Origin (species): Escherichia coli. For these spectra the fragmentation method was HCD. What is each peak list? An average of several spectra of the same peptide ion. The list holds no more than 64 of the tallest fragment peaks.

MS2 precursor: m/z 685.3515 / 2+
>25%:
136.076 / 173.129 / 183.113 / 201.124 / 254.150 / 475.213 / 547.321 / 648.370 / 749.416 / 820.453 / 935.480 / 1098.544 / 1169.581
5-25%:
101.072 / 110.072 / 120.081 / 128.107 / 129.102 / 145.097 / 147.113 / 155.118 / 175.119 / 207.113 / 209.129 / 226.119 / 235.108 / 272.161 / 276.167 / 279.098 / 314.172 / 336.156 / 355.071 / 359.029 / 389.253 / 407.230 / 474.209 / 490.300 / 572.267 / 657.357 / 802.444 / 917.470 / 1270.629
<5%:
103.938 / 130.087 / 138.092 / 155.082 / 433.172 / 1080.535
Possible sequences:
* VTAYDATTGTLTR (0.99)
Molecular formula: C58H96N16O22 | Theoretical neutral mass: 1368.6885 Da | Share of listed intensity explained: 78%
Matched peaks: y9 at 935.480; b3-H2O at 254.150; b2-H2O at 183.113; y8 at 820.453; y10 at 1098.544; y11 at 1169.581; y7 at 749.416; a2 at 173.129; imm Y at 136.076; b2 at 201.124; y6 at 648.370; y5 at 547.321; int(AY-CO) at 207.113; y1 at 175.119; b3 at 272.161; int(YD) at 279.098; int(AY) at 235.108; y12 at 1270.629; y9-H2O at 917.470; y2 at 276.167; y3 at 389.253; y4 at 490.300; y8-H2O at 802.444; int(TAY) at 336.156; y10-H2O at 1080.535